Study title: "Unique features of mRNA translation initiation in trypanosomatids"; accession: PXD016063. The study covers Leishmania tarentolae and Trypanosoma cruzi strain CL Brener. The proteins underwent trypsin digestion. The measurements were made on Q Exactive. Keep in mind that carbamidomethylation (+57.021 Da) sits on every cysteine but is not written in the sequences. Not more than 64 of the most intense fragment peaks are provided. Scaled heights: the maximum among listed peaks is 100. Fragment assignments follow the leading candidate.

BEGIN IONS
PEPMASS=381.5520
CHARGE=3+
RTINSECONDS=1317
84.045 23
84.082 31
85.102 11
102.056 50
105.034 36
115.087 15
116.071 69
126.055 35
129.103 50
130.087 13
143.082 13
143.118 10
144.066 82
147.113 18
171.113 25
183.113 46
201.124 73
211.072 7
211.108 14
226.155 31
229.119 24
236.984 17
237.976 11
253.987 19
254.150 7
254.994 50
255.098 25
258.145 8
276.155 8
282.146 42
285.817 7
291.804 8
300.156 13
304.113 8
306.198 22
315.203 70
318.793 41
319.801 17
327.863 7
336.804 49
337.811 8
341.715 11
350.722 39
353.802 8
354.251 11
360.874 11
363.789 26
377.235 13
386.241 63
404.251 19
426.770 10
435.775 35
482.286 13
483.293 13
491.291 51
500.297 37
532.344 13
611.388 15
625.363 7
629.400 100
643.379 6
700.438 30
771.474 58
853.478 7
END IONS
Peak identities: y1 +K = 147.113, y2 +E = 276.155, y3 +K = 404.251, y4 +K = 532.344, y5 +P = 629.400, y5^2+ = 315.203, y6 +A = 700.438, y6^2+ = 350.722, y7 +A = 771.474, y7^2+ = 386.241, y8^2+ +V = 435.775, y9^2+ +E = 500.297, b1 +(ac)-T = 144.066, y1-18 = 129.103, y1-17 = 130.087, y2-18 = 258.145, y5-18 = 611.388, y5-18^2+ = 306.198, y6-18^2+ = 341.715, y7-18^2+ = 377.235, y8-18^2+ = 426.770, y9-18^2+ = 491.291, b2-18 = 255.098, a1 = 116.071, AA-28 internal = 115.087, AA internal = 143.082, VA-28 internal = 143.118, VA internal = 171.113, EV-28 internal = 201.124, EV-18 internal = 211.108, PK internal = 226.155, EV internal = 229.119, EVA-18 internal = 282.146, EVA internal = 300.156, PKK internal = 354.251, PKKE internal = 483.293, immonium E-18 = 84.045, immonium K-17 = 84.082, immonium E = 102.056
Candidate sequences: {"(ac)-TEVAAPKKEK": "high"}
Formula: C50H87N13O17 | Theoretical neutral mass: 1141.6343 Da | Protein: 40S ribosomal protein S33, putative (Tc00.1047053506413.30, Q4CXV6) | Position in protein: 23-32 | Order taken from the database: none